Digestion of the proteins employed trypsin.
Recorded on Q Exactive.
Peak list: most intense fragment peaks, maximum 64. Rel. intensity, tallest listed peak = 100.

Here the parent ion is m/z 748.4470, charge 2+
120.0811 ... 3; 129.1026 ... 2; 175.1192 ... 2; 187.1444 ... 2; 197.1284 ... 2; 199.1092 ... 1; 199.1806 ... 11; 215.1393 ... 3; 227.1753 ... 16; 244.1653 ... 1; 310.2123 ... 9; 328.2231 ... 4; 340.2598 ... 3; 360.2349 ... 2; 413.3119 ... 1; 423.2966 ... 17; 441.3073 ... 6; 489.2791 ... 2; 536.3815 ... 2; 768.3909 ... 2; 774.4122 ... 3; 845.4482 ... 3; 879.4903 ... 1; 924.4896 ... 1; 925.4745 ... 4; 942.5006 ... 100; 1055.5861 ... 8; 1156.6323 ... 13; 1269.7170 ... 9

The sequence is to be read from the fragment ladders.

Precursor: m/z 748.4470; charge: 2+; neutral mass: 1494.879 Da.

y ladder (C-terminus first), start = water + proton (19.018):
y1 175.1192: +156.1014 = R
y3 360.2349: +185.1157 = a gap consistent with G + K
y4 489.2791: +129.0442 = E
y(n) 774.4122: +285.1331 = a gap consistent with E + R, or V + W
y(n) 845.4482: +71.0360 = A
y(n) 942.5006: +97.0524 = P
y(n) 1055.5861: +113.0855 = L/I
y(n) 1156.6323: +101.0462 = T
y(n) 1269.7170: +113.0847 = L/I
Step from the last y ion to MH+: 226.17 = a mass that would fit L/I + L/I

b series | from N-terminus | start H+ (1.007):
b2 227.1753: +226.1680 = a mass that would fit L/I + L/I
b3 340.2598: +113.0845 = L/I
b4 441.3073: +101.0475 = T

Sequence with mass gaps: <226.1680>LTLPA<285.1331>E<185.1157>R. L stands for leucine or isoleucine, which have the same mass.

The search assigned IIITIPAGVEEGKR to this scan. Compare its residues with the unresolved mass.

II accounts for the 226.1680 gap (calc. 226.168).
GVE accounts for the 285.1331 gap (calc. 285.132).
GK accounts for the 185.1157 gap (calc. 185.116).
Its calculated mass is 1494.877 Da, and the precursor gives 1494.879.

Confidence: 99%
Ions assigned: y1+ at 175.12 | y3+ at 360.23 | y4+ at 489.28 | y7+ at 774.41 | y8+ at 845.45 | y9+ at 942.50 | y10+ at 1055.59 | y11+ at 1156.63 | y12+ at 1269.72 | b2+ at 227.18 | b3+ at 340.26 | b4+ at 441.31 | y9-H2O+ at 924.49 | y9-NH3+ at 925.47 | b4-H2O+ at 423.30 | b5-H2O+ at 536.38 | a2+ at 199.18 | a4+ at 413.31 | int. IT-CO at 187.14 | int. IT-H2O at 197.13 | int. IT at 215.14 | int. IIT-H2O at 310.21 | int. IIT at 328.22